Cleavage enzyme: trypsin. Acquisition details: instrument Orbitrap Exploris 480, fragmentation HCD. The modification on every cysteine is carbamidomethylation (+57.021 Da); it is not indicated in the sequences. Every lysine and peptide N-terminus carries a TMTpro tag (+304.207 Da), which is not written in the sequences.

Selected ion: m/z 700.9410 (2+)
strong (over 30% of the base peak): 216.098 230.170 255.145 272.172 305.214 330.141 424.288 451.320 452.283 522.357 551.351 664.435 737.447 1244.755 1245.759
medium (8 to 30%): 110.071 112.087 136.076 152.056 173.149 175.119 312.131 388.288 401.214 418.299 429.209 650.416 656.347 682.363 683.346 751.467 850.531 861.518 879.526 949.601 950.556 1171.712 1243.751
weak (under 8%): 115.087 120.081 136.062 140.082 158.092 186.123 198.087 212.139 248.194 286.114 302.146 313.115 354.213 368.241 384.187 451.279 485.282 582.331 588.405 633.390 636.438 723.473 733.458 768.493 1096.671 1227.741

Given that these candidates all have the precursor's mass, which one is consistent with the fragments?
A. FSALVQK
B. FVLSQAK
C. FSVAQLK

(B)
Compare the matched b and y ions: 4 for A, 12 for B and 4 for C.

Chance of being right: 99%
Fragment assignments: imm F 120.081 | tag ion 305.214 | a1 424.288 | y1 451.320 | b1 452.283 | y2 522.357 | b2 551.351 | y3-NH3 633.390 | a3 636.438 | y3 650.416 | b3 664.435 | a4 723.473 | b4-H2O 733.458 | y4 737.447 | b4 751.467 | y5 850.531 | b5-H2O 861.518 | b5 879.526 | y6 949.601 | b6 950.556